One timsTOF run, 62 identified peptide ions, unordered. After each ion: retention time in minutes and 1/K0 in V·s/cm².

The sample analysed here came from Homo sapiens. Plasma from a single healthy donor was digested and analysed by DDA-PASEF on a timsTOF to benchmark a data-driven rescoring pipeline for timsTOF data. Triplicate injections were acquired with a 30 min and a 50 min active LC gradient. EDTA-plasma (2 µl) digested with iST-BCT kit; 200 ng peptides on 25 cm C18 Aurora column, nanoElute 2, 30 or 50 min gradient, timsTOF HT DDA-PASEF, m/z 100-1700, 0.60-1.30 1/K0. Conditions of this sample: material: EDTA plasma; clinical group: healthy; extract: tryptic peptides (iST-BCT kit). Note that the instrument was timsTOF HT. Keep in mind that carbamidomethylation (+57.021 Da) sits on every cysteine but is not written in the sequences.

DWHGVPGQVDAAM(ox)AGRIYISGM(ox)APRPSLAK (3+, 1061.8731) RT 46.9 min; 1/K0 = 1.257
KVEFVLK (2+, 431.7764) RT 30.7 min; 1/K0 = 0.799
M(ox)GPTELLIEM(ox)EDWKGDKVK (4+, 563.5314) RT 46.2 min; 1/K0 = 0.806
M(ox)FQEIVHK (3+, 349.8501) RT 19.6 min; 1/K0 = 0.679
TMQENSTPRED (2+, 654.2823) RT 7.9 min; 1/K0 = 0.910
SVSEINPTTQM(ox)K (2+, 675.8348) RT 18.7 min; 1/K0 = 0.951
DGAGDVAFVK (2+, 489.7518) RT 31.6 min; 1/K0 = 0.830
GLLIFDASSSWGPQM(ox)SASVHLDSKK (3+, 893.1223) RT 50.4 min; 1/K0 = 1.043
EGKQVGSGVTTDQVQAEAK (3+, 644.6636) RT 18.6 min; 1/K0 = 0.876
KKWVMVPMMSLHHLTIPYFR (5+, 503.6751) RT 50.8 min; 1/K0 = 0.826
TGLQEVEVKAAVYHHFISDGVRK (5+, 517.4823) RT 45.8 min; 1/K0 = 0.823
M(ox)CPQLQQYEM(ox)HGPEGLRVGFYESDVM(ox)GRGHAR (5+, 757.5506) RT 44.8 min; 1/K0 = 0.978
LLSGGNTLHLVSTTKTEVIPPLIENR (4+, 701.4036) RT 49.8 min; 1/K0 = 0.981
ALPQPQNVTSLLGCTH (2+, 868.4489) RT 50.1 min; 1/K0 = 1.077
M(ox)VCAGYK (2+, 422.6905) RT 7.8 min; 1/K0 = 0.754
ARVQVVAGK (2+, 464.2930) RT 9.0 min; 1/K0 = 0.811
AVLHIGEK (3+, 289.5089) RT 18.3 min; 1/K0 = 0.694
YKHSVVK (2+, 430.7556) RT 3.2 min; 1/K0 = 0.775
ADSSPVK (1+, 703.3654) RT 5.5 min; 1/K0 = 1.067
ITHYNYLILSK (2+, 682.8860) RT 43.8 min; 1/K0 = 0.989
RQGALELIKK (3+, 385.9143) RT 20.7 min; 1/K0 = 0.726
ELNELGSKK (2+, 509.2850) RT 10.0 min; 1/K0 = 0.870
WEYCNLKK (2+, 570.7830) RT 22.4 min; 1/K0 = 0.896
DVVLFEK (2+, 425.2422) RT 42.7 min; 1/K0 = 0.762
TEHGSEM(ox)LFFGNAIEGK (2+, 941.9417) RT 46.9 min; 1/K0 = 1.138
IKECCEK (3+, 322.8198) RT 2.8 min; 1/K0 = 0.663
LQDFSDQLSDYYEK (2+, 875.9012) RT 47.4 min; 1/K0 = 1.114
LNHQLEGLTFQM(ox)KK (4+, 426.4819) RT 31.7 min; 1/K0 = 0.764
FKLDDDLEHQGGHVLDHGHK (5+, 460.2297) RT 32.5 min; 1/K0 = 0.771
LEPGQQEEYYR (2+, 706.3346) RT 23.0 min; 1/K0 = 0.978
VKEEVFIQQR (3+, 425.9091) RT 24.8 min; 1/K0 = 0.751
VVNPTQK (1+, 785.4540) RT 7.2 min; 1/K0 = 1.153
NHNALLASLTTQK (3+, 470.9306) RT 38.8 min; 1/K0 = 0.790
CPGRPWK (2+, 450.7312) RT 9.8 min; 1/K0 = 0.779
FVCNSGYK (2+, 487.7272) RT 12.9 min; 1/K0 = 0.821
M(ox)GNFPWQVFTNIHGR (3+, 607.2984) RT 51.1 min; 1/K0 = 0.862
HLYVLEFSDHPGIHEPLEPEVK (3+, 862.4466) RT 48.2 min; 1/K0 = 1.022
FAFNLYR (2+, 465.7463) RT 48.3 min; 1/K0 = 0.811
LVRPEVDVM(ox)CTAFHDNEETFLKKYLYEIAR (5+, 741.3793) RT 50.9 min; 1/K0 = 1.027
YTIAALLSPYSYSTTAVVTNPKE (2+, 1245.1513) RT 51.8 min; 1/K0 = 1.268
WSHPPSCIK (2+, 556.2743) RT 18.1 min; 1/K0 = 0.865
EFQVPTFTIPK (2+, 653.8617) RT 51.2 min; 1/K0 = 0.950
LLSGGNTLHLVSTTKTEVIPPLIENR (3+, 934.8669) RT 49.8 min; 1/K0 = 1.183
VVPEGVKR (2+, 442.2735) RT 8.5 min; 1/K0 = 0.815
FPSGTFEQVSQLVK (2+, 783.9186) RT 50.5 min; 1/K0 = 1.087
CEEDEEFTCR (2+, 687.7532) RT 18.2 min; 1/K0 = 0.936
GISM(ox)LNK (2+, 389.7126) RT 11.6 min; 1/K0 = 0.740
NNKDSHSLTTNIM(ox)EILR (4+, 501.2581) RT 47.9 min; 1/K0 = 0.783
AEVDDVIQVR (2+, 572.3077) RT 38.7 min; 1/K0 = 0.906
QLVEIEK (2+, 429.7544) RT 26.7 min; 1/K0 = 0.839
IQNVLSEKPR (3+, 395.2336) RT 21.1 min; 1/K0 = 0.744
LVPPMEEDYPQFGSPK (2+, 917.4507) RT 49.1 min; 1/K0 = 1.162
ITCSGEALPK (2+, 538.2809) RT 23.3 min; 1/K0 = 0.848
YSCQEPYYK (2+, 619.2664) RT 19.4 min; 1/K0 = 0.909
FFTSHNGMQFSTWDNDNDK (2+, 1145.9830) RT 46.9 min; 1/K0 = 1.214
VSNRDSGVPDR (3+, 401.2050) RT 6.5 min; 1/K0 = 0.748
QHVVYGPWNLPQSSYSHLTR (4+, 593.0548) RT 47.0 min; 1/K0 = 0.870
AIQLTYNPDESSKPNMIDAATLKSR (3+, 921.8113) RT 46.5 min; 1/K0 = 1.061
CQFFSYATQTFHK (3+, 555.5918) RT 46.8 min; 1/K0 = 0.845
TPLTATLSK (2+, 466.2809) RT 28.1 min; 1/K0 = 0.833
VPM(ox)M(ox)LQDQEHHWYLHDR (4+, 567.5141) RT 31.4 min; 1/K0 = 0.810
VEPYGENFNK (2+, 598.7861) RT 23.8 min; 1/K0 = 0.899